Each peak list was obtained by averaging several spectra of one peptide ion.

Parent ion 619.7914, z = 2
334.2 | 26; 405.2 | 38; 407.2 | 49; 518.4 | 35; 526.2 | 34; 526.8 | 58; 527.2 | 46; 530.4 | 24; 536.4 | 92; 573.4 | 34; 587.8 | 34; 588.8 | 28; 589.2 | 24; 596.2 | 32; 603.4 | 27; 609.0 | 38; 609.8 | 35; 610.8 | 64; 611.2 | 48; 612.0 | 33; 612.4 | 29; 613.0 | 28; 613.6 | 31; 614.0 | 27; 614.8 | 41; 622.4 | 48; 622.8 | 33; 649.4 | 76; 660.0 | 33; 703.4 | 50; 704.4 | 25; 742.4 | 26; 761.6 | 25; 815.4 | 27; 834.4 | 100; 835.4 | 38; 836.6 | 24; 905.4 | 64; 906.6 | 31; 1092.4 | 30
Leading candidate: DAM(ox)AGQLEM(ox)LK (confidence 0.99)
PTMs: oxidation on M3 and oxidation on M9
Marked peaks: {"334.2": "b3", "405.2": "b4", "407.2": "y3", "526.8": "y9 2+", "536.4": "y4", "610.8": "prec-H2O 2+", "649.4": "y5", "703.4": "b7", "704.4": "b7 isotope", "815.4": "b8-NH3", "834.4": "y7", "835.4": "y7 isotope", "905.4": "y8", "906.6": "y8 isotope", "1092.4": "b10"}

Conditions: organism=Danio rerio. Frag. method: CID. Fragment tolerance: 0.5 m/z.